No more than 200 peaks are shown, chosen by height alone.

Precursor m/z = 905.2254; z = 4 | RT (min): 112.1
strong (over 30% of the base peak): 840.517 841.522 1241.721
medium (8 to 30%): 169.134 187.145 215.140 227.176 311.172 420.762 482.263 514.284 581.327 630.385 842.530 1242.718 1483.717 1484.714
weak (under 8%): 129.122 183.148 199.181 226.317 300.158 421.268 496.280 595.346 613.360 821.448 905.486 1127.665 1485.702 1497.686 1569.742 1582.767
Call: TLVEAVADNC[+57.0215]PDAFIHIISNPVNSTVPIAAEVLK
Probability correct: 0.60
Neutral mass: 3616.872 Da
Fragment ions: {"187.145": "a2", "199.181": "internal II-CO", "215.140": "b2", "227.176": "internal II", "300.158": "internal VEA", "311.172": "internal NPV", "420.762": "y8++", "421.268": "y8++ 13C", "482.263": "internal PIAAE", "496.280": "b5-H2O", "514.284": "b5", "581.327": "internal PIAAEV", "595.346": "b6-H2O", "613.360": "b6", "630.385": "y6", "840.517": "y8", "841.522": "y8 13C", "842.530": "y8 13C2", "1127.665": "y11", "1241.721": "y12", "1242.718": "y12 13C"}

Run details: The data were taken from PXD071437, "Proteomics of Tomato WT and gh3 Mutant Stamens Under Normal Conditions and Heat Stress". Origin (species): Solanum lycopersicum. The sample: strain: Micro-Tom; material: stamens from 10 mm floral buds. The digest was prepared with trypsin. The instrument was Q Exactive.